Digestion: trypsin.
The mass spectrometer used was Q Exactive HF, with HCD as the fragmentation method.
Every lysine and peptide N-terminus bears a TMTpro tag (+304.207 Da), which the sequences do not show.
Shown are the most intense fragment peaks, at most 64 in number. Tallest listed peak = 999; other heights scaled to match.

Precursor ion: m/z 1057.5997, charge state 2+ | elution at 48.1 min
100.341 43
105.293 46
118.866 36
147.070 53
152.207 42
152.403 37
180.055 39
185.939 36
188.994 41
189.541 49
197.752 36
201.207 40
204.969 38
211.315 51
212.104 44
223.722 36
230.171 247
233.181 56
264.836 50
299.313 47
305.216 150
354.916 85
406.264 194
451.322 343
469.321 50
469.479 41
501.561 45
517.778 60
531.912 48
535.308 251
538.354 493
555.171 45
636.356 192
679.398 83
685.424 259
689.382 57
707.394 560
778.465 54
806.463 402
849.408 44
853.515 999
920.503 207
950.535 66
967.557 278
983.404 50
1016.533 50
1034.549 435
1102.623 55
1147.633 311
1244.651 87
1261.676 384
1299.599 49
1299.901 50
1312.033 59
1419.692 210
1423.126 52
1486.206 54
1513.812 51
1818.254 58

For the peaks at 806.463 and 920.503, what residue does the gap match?
The residue mass of asparagine (N) is 114.043, which matches the gap of 114.040.

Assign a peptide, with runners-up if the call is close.
TETAVNNLNPAFSK
Confidence in the match: 99%
Also possible: -

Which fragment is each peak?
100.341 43 ?
105.293 46 ?
118.866 36 ?
147.070 53 ?
152.207 42 ?
152.403 37 ?
180.055 39 ?
185.939 36 ?
188.994 41 ?
189.541 49 ?
197.752 36 ?
201.207 40 ?
204.969 38 ?
211.315 51 ?
212.104 44 internal NP
223.722 36 ?
230.171 247 ?
233.181 56 ?
264.836 50 ?
299.313 47 ?
305.216 150 cleaved tag
354.916 85 ?
406.264 194 b1
451.322 343 y1
469.321 50 ?
469.479 41 ?
501.561 45 ?
517.778 60 ?
531.912 48 ?
535.308 251 b2
538.354 493 y2
555.171 45 ?
636.356 192 b3
679.398 83 a4
685.424 259 y3
689.382 57 b4-H2O
707.394 560 b4
778.465 54 a5
806.463 402 b5
849.408 44 ?
853.515 999 y5
920.503 207 b6
950.535 66 y6-NH3
967.557 278 y6
983.404 50 ?
1016.533 50 b7-H2O
1034.549 435 b7
1102.623 55 ?
1147.633 311 b8
1244.651 87 b9-NH3
1261.676 384 b9
1299.599 49 ?
1299.901 50 ?
1312.033 59 ?
1419.692 210 ?
1423.126 52 ?
1486.206 54 ?
1513.812 51 ?
1818.254 58 ?

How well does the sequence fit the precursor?
Theoretical m/z = 1057.5905, thus error = +8.7 ppm.

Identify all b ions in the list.
b1, b2, b3, b4, b5, b6, b7, b8 and b9.

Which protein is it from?
Copine-2 (Cpne2, P59108), residues 64 to 77.

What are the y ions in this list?
y1, y2, y3, y5 and y6.